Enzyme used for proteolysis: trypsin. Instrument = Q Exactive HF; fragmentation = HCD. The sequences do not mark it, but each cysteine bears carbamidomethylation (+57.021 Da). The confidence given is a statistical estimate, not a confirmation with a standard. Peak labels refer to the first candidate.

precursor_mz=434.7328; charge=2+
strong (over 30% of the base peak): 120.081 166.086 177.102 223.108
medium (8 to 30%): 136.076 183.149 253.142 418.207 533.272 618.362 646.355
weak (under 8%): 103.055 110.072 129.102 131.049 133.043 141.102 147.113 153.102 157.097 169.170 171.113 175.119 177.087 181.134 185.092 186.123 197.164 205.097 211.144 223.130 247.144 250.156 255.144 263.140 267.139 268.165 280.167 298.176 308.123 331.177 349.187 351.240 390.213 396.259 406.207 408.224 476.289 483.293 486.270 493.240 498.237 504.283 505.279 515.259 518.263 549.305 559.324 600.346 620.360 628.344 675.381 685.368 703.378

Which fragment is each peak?
166.086 [y1]; 120.081 [immonium F]; 223.108 [y2]; 418.207 [b4-H2O]; 646.355 [b6]; 618.362 [a6]; 533.272 [b5]; 183.149 [int(PI-CO)]; 136.076 [immonium Y]; 703.378 [b7]; 211.144 [int(PI)]; 349.187 [b3]; 515.259 [b5-H2O]; 205.097 [y2-H2O]; 268.165 [int(PIG)]; 628.344 [b6-H2O]; 185.092 [int(SP)]; 171.113 [int(IG)]; 685.368 [b7-H2O]; 157.097 [int(SP-CO)]; 298.176 [int(SPI)]; 331.177 [b3-H2O]; 505.279 [a5]; 267.139 [b5^2]; 308.123 [int(GYS)]; 280.167 [int(SPI-H2O)]; 186.123 [b2]; 675.381 [a7]

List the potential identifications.
KGYSPIGF 95%

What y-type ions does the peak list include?
y1 and y2.

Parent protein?
Elongation factor Tu, chloroplastic (CHLRE_12g498600v5, A0A2K3D3E1), residues 413 to 420 (shared; other genes: 1).

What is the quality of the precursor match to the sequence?
m/z calculated: 434.7318. Resulting error: +2.3 ppm.